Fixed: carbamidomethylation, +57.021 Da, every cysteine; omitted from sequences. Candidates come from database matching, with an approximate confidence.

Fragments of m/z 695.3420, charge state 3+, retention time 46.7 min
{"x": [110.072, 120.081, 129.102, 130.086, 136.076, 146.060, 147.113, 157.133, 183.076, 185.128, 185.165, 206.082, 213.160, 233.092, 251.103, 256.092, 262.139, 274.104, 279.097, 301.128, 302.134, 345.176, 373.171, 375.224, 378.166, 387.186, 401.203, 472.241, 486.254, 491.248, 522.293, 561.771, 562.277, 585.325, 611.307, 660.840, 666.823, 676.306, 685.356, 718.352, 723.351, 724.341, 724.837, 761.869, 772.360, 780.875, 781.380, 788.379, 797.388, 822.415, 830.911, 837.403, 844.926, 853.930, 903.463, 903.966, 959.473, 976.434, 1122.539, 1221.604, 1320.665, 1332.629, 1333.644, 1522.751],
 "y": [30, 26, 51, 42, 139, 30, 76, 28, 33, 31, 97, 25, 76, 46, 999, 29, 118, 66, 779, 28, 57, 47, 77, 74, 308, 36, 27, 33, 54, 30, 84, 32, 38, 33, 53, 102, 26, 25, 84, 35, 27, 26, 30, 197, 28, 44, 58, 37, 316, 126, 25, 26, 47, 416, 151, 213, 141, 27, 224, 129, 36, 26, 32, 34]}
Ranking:
  DYVLASDVVYHHYFLDK, probability 0.99
Molecular formula: C99H138N22O28 | Calculated monoisotopic mass: 2083.0051 Da | Mass error: -0.4 ppm | Matched intensity: 89% | Cleavages seen: 15 of 16 | Protein match: Protein-lysine methyltransferase METTL21C (METTL21C, Q5VZV1) | Location: 188-204 | Protein's organism: Homo sapiens | Precursor neutral mass: 2083.004 Da
Fragment ions:
imm. H: 110.072
imm. F: 120.081
y1-H2O: 129.102
y1-NH3: 130.086
imm. Y: 136.076
y1: 147.113
LA-CO internal: 157.133
LA internal: 185.128
VL-CO internal: 185.165
VL internal: 213.160
a2: 251.103
ASD-H2O internal: 256.092
y2: 262.139
ASD internal: 274.104
b2: 279.097
YH internal: 301.128
SDV internal: 302.134
ASDV internal: 373.171
y3: 375.224
b3: 378.166
LASD internal: 387.186
SDVV internal: 401.203
b4: 491.248
y4: 522.293
y8^2: 561.771
y8^2+i: 562.277
y9^2: 611.307
y10^2: 660.840
y5: 685.356
y11^2: 718.352
y12^2: 761.869
y13-H2O^2: 788.379
y13^2: 797.388
y6: 822.415
y14-H2O^2: 844.926
y14^2: 853.930
y15^2: 903.463
y15^2+i: 903.966
y7: 959.473
y8: 1122.539
y9: 1221.604
y10: 1320.665

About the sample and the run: Sample origin: Homo sapiens. Ion dissociation was performed by HCD.